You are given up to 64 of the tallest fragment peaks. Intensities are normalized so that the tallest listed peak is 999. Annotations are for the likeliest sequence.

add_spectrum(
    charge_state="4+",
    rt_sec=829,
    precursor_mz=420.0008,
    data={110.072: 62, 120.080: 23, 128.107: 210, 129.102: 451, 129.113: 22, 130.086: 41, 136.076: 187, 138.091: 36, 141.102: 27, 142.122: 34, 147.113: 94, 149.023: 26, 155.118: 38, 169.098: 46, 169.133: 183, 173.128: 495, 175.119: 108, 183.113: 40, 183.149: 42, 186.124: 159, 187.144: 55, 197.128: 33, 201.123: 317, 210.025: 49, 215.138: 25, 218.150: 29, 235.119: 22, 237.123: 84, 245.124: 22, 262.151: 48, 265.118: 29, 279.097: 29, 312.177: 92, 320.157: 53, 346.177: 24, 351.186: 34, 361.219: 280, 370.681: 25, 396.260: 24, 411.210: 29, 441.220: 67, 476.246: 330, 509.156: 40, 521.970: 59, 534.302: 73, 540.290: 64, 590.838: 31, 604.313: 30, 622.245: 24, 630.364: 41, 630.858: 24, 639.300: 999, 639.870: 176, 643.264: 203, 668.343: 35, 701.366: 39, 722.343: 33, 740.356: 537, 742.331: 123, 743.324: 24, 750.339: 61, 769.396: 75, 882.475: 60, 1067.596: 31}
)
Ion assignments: 175.119 (y1), 312.177 (y2), 441.220 (y3), 540.290 (y4), 668.343 (y5), 769.396 (y6), 882.475 (y7), 1067.596 (y8), 534.302 (y8++), 590.838 (y9++), 521.970 (y13+++), 215.138 (b2), 630.364 (y10-H2O++), 630.858 (y10-NH3++), 197.128 (b2-H2O), 187.144 (a2), 110.072 (imm. H), 129.113 (imm. R)
Candidates:
1) ITGKPIK(+57.02)LTQVEHR (low)

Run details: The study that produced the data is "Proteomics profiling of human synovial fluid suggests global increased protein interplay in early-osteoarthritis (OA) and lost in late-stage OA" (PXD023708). Sample: Homo sapiens. The sample: material: synovial fluid; clinical group: knee osteoarthritis. The peptides come from proteins digested with trypsin. Tandem mass spectra were obtained on Q Exactive HF-X by means of HCD fragmentation.